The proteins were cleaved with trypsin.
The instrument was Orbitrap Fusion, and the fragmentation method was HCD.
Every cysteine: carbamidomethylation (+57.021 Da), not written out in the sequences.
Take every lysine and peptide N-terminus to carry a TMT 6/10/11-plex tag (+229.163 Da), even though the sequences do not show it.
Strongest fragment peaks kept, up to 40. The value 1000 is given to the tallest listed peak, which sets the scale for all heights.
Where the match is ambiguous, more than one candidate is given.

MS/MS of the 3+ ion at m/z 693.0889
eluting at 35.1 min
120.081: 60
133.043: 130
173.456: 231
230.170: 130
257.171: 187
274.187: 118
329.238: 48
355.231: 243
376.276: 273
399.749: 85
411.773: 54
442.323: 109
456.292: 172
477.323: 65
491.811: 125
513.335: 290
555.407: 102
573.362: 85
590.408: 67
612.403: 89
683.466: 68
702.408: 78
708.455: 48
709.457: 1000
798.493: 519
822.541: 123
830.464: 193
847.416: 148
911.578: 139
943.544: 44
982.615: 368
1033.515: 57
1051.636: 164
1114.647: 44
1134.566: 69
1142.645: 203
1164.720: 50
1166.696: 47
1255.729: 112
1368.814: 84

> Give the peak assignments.
376.276 y1; 513.335 y2; 257.171 y2^2+; 612.403 y3; 709.457 y4; 355.231 y4^2+; 822.541 y5; 411.773 y5^2+; 1166.696 y8; 329.238 b1; 442.323 b2; 555.407 b3; 683.466 b4; 798.493 b5; 911.578 b6; 982.615 b7; 1142.645 b8; 1255.729 b9; 1368.814 b10; 1114.647 a8; 133.043 immonium C(cam); 230.170 intact tag

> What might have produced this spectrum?
VIIQDIACLLPVHK
Assignment confidence: very likely